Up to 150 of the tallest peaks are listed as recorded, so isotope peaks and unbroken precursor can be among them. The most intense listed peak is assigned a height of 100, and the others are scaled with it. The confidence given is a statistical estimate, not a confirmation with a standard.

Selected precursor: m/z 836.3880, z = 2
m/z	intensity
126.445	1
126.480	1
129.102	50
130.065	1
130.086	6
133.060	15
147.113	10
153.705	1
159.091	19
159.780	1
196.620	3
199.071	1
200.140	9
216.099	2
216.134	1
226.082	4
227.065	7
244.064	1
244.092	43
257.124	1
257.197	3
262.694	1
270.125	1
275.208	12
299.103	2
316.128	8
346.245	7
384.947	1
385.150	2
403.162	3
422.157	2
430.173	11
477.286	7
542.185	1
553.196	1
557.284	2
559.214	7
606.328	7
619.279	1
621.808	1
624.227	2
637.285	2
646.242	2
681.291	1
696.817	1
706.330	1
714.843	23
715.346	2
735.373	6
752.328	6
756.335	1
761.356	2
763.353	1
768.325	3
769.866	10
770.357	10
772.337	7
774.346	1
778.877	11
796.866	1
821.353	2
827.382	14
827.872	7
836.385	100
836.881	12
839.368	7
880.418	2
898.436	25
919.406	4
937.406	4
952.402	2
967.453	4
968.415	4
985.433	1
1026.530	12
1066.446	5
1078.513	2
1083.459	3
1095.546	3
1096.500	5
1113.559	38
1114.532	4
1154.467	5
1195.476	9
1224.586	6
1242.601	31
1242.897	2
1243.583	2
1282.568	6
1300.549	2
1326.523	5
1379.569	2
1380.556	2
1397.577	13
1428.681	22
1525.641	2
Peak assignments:
* 147.11 = y1 +K
* 275.21 = y2 +K
* 346.25 = y3 +A
* 477.29 = y4 +M
* 606.33 = y5 +E
* 735.37 = y6 +E
* 898.44 = y7 +Y
* 1026.53 = y8 +K
* 1113.56 = y9 +S
* 557.28 = y9(2+)
* 1242.60 = y10 +E
* 621.81 = y10(2+)
* 1428.68 = y11 +W
* 714.84 = y11(2+)
* 778.88 = y12(2+) +Q
* 244.09 = b2 +DQ
* 430.17 = b3 +W
* 559.21 = b4 +E
* 646.24 = b5 +S
* 774.35 = b6 +K
* 937.41 = b7 +Y
* 1066.45 = b8 +E
* 1195.48 = b9 +E
* 1326.52 = b10 +M
* 1397.58 = b11 +A
* 129.10 = y1-18
* 130.09 = y1-17
* 257.20 = y2-18
* 880.42 = y7-18
* 1095.55 = y9-18
* 1224.59 = y10-18
* 706.33 = y11-17(2+)
* 769.87 = y12-18(2+)
* 770.36 = y12-17(2+)
* 226.08 = b2-18
* 227.07 = b2-17
* 542.19 = b4-17
* 756.34 = b6-18
* 919.41 = b7-18
* 1379.57 = b11-18
* 216.10 = a2
* 827.38 = precursor-18(2+)
* 827.87 = precursor-17(2+)
* 836.39 = precursor(2+)
* 200.14 = int AK
* 216.13 = int SK
* 316.13 = int WE
* 385.15 = int WES-18
* 403.16 = int WES
* 422.16 = int YEE
* 553.20 = int YEEM
* 159.09 = Imm-W
* 715.35 = y11(2+) M+1
* 836.88 = precursor(2+) M+1
Proposed sequence: DQWESKYEEMAKK - 99%
PTMs: none
Theoretical neutral mass: 1670.7610 Da
Precursor error: +0.3 ppm
Share of listed intensity explained: 84%
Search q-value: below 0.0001
Protein match: Tropomyosin (SMACR_07536, A0A8S9A0W7)
Protein's organism: Sordaria macrospora
Observed mass: 1670.761 Da

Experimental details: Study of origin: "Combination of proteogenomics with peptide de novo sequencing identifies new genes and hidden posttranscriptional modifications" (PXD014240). Taxon: Sordaria macrospora. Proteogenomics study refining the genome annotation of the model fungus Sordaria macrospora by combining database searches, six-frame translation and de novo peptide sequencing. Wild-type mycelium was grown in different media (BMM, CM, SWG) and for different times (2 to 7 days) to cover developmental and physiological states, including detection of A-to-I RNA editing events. The sample: strain: R19027 (wild type); genotype: wild type; genome: PRJNA391581; material: mycelium; time: 7 days; medium: BMM liquid medium; method: trypsin digestion, pH 8. The digest was prepared with trypsin.